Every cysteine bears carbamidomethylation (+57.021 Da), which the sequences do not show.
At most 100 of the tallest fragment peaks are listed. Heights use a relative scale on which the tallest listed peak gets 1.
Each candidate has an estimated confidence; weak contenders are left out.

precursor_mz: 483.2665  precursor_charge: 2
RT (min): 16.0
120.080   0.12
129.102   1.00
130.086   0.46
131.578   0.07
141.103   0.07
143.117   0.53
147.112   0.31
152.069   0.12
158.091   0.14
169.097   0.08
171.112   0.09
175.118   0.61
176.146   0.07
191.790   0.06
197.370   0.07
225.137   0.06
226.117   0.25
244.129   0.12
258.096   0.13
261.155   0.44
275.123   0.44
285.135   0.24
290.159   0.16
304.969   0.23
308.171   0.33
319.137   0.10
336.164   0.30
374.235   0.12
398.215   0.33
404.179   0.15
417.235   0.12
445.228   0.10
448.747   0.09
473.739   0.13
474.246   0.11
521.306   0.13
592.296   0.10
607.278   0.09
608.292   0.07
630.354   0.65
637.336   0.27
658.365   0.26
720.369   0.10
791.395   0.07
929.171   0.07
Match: AVHHFLNK (high)
Modified residues: none; Precursor error: -6.0 ppm; Cleavages seen: 6 of 7; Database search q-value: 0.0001; Protein match: Pseudouridylate synthase PUS7L (Pus7l, Q8CE46); Location: 245-252; Neutral mass: 964.518 Da; Residues the ladder does not order: A1-V2
Interpreted peaks:
147.112 y1
261.155 y2
374.235 y3
521.306 y4
658.365 y5
398.215 y6 2+
171.112 b2
308.171 b3
445.228 b4
592.296 b5
129.102 y1-H2O
130.086 y1-NH3
244.129 y2-NH3
290.159 b3-H2O
143.117 a2
417.235 a4
120.080 imm F

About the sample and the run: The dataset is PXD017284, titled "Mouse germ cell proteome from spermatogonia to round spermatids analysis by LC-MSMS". Sample species: Mus musculus. Sample conditions: material: male germ cells; fraction: fraction 5. Proteins were proteolysed with trypsin. The measurements used Q Exactive HF as the mass spectrometer and HCD for fragmentation.